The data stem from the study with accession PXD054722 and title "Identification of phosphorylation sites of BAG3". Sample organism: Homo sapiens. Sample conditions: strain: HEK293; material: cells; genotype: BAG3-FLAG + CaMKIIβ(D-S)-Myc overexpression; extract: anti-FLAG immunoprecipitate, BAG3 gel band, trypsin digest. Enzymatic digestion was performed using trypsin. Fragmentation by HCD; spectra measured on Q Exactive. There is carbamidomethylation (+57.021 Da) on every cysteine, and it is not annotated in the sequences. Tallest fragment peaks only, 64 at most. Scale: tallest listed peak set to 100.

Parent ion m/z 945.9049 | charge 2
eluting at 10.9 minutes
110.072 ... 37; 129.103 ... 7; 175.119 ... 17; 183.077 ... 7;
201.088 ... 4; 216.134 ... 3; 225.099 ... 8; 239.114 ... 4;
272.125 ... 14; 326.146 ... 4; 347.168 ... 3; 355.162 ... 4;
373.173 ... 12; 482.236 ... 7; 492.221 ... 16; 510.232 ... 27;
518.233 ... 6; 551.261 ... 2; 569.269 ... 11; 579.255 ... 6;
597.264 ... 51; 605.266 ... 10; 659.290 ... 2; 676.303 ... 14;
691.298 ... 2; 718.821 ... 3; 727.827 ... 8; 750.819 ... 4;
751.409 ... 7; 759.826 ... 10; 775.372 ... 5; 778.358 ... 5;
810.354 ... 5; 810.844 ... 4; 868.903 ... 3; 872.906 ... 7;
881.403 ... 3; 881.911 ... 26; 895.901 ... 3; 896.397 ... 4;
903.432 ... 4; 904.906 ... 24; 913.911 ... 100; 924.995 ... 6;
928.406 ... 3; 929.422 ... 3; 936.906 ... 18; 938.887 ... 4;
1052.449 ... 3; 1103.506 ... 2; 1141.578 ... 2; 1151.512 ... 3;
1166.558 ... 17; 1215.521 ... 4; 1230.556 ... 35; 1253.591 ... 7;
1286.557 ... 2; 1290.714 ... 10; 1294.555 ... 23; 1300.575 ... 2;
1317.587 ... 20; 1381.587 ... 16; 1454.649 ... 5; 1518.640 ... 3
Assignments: 110.072 immonium H, 175.119 y1, 183.077 b2-H2O, 201.088 b2, 225.099 HS internal, 239.114 TH internal, 272.125 b3, 326.146 THS internal, 347.168 y3, 355.162 b4-H2O, 373.173 b4, 482.236 a5, 492.221 b5-H2O, 510.232 b5, 518.233 y5, 569.269 a6, 579.255 b6-H2O, 597.264 b6, 605.266 y6, 676.303 y7, 691.298 y13²⁺, 727.827 y14-CH4SO²⁺, 750.819 y14-H2O²⁺, 759.826 y14²⁺, 775.372 y8, 810.354 y15²⁺, 903.432 y9, 913.911 precursor-CH4SO²⁺, 936.906 precursor-H2O²⁺, 1052.449 b10-CH4SO, 1151.512 b11-CH4SO, 1215.521 b11, 1230.556 y12-CH4SO, 1286.557 b12, 1294.555 y12, 1317.587 y13-CH4SO, 1381.587 y13, 1454.649 y14-CH4SO, 1518.640 y14
Best match: [+42.0106]-SAATHSPM[+15.9949]M[+15.9949]QVASGNGDR [99%]
Mods: acetylation on the N-terminus, oxidation on M8 and oxidation on M9 | Molecular formula: C73H119N25O30S2 | Error: -2.3 ppm | Cleavages seen: 12 of 17 | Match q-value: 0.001 | Source protein: BAG family molecular chaperone regulator 3 (BAG3, O95817) | Taxon: Homo sapiens | Measured neutral mass: 1889.795 Da | Order taken from the database: S1-A2, P7-M9, G14-N15, G16-D17